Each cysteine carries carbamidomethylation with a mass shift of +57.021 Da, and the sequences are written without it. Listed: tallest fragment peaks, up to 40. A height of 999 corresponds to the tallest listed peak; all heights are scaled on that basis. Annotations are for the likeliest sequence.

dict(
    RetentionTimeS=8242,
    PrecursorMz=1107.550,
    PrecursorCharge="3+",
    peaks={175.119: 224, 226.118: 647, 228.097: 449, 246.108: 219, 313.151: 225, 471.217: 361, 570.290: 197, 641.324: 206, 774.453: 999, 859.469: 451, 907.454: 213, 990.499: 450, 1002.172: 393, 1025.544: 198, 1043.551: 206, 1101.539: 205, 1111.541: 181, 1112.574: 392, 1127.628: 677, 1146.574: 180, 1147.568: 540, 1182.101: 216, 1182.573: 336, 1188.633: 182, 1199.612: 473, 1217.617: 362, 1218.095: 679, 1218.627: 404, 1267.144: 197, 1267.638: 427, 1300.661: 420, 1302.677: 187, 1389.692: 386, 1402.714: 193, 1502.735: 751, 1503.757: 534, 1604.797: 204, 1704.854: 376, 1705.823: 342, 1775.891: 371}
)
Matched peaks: 175.119 y1 +R, 774.453 y6, 1025.544 y9 +GGH, 1112.574 y10 +S, 1199.612 y11 +S, 1300.661 y12 +T, 1502.735 y14 +TT, 1704.854 y16 +TT, 1775.891 y17 +A, 1146.574 y23^2+, 1182.101 y24^2+ +A, 1217.617 y25^2+ +A, 1267.144 y26^2+ +V, 1302.677 y27^2+ +A, 1389.692 y29^2+ +SS, 246.108 b3 +STG, 1182.573 y11-NH3, 228.097 b3-H2O, 1101.539 precursor-NH3^3+, 226.118 int PQ, 313.151 int PQS, 471.217 int PQSSA, 570.290 int PQSSAV, 1267.638 y26^2+ iso1
Potential peptides:
1. STGAPQSSAVAAAAATTTATTTTTSSGGHPLEFLR as its M+1 isotope | probable
Intensity explained: 60%
Backbone bonds with an ion: 16 of 34
From protein: UV excision repair protein RAD23 homolog B (RAD23B, P54727)
Protein positions: 246-280
Observed mass: 3319.628 Da (M+1 peak)

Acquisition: The analysed material came from Homo sapiens. Experimental condition: run type: fraction series; strain: HEK293; material: cells; dose: 250 µg peptide; fraction: 06. Tandem mass spectra were obtained by HCD.